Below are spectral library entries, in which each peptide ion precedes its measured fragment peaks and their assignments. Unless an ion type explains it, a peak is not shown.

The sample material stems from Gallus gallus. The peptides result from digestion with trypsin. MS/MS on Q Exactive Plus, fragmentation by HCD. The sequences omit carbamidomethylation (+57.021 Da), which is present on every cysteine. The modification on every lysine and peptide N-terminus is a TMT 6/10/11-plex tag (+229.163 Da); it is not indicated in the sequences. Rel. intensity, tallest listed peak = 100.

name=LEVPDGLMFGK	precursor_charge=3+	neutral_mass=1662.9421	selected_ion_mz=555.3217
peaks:
104.053/37 [imm. M]
120.081/52 [imm. F]
213.086/14 [internal PD]
230.170/23 [intact tag]
270.108/15 [internal PDG]
290.685/3 [y3(2+)]
315.260/4 [a1]
343.254/9 [b1]
376.275/16 [y1]
433.296/100 [y2]
444.302/4 [a2]
472.296/43 [b2]
543.368/13 [a3]
553.350/4 [b3-H2O]
571.363/71 [b3]
580.364/82 [y3]
711.404/27 [y4]
783.443/22 [b5]
840.464/82 [b6]
925.554/14 [a7]
935.543/2 [b7-H2O]
953.545/31 [b7]
1084.583/4 [b8]
//
How sure: 0.99

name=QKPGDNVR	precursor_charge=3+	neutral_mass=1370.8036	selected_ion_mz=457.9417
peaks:
112.087/13 [imm. R-NH3]
158.093/19 [y1-NH3]
175.119/72 [y1]
230.170/53 [intact tag]
270.109/5 [internal PGD]
274.186/6 [y2]
330.234/12 [a1]
358.244/37 [b2(2+)]
371.207/7 [y3-NH3]
384.152/5 [internal PGDN]
388.229/66 [y3]
435.282/7 [b4(2+)]
492.796/100 [b5(2+)]
507.800/20 [y7(2+)]
549.818/85 [b6(2+)]
560.283/6 [y5]
599.343/28 [b7(2+)]
657.331/44 [y6]
//
How sure: 0.99

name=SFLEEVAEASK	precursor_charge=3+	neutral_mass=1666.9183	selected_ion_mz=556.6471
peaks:
102.055/32 [imm. E]
120.081/10 [imm. F]
159.077/2 [internal AS]
171.113/4 [internal VA]
173.092/8 [internal AE-CO]
183.076/2 [internal AE-H2O]
201.086/16 [internal AE]
230.170/19 [intact tag]
232.157/5 [y2(2+)]
241.081/5 [internal EE-H2O]
259.092/6 [internal EE]
317.201/5 [b1]
376.275/27 [y1]
436.273/2 [a2]
463.307/53 [y2]
516.333/3 [y3-H2O]
534.344/42 [y3]
549.359/5 [a3]
577.354/29 [b3]
645.378/6 [y4-H2O]
663.385/25 [y4]
678.397/3 [a4]
706.395/48 [b4]
716.410/3 [y5-H2O]
734.421/19 [y5]
807.442/11 [a5]
817.427/2 [b5-H2O]
833.484/2 [y6]
835.438/100 [b5]
934.506/15 [b6]
1005.546/5 [b7]
//
How sure: 0.99